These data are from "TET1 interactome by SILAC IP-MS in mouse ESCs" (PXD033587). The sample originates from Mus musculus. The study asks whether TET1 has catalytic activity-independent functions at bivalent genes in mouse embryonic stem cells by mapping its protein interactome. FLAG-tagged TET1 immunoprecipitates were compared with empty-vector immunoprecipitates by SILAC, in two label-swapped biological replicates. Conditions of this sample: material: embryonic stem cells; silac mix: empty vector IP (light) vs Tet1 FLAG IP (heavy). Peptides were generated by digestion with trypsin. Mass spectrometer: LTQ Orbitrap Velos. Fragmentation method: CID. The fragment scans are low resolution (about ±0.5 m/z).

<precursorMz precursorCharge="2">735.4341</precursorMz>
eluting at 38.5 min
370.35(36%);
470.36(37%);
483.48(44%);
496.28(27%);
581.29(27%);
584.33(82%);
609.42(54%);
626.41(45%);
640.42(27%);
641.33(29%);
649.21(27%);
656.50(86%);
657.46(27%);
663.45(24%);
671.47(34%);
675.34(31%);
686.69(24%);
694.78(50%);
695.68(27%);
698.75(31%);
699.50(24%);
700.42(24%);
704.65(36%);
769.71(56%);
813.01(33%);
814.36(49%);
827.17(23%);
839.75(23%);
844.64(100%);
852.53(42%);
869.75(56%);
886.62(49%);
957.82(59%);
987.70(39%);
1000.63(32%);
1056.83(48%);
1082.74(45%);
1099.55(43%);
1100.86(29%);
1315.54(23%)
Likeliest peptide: GNLEVLLFTIQSK[Label:13C(6)15N(2)] (confidence 99%)
Monoisotopic mass: 1468.8381 Da | Intensity explained: 38% | Bond coverage: 6 of 12 | Neutral mass: 1468.854 Da | Order not fixed by the main ion series: G1-E4, L7-F8, Q11-K13
Peaks accounted for:
370.35(36%) (y3);
470.36(37%) (n/a);
483.48(44%) (y4);
496.28(27%) (b5-NH3);
581.29(27%) (n/a);
584.33(82%) (y5);
609.42(54%) (n/a);
626.41(45%) (b6);
640.42(27%) (n/a);
641.33(29%) (n/a);
649.21(27%) (n/a);
656.50(86%) (n/a);
657.46(27%) (n/a);
663.45(24%) (n/a);
671.47(34%) (n/a);
675.34(31%) (n/a);
686.69(24%) (n/a);
694.78(50%) (n/a);
695.68(27%) (n/a);
698.75(31%) (n/a);
699.50(24%) (n/a);
700.42(24%) (n/a);
704.65(36%) (n/a);
769.71(56%) (n/a);
813.01(33%) (n/a);
814.36(49%) (n/a);
827.17(23%) (n/a);
839.75(23%) (n/a);
844.64(100%) (y7);
852.53(42%) (n/a);
869.75(56%) (n/a);
886.62(49%) (b8);
957.82(59%) (y8);
987.70(39%) (b9);
1000.63(32%) (n/a);
1056.83(48%) (y9);
1082.74(45%) (b10-H2O);
1099.55(43%) (n/a);
1100.86(29%) (b10);
1315.54(23%) (n/a)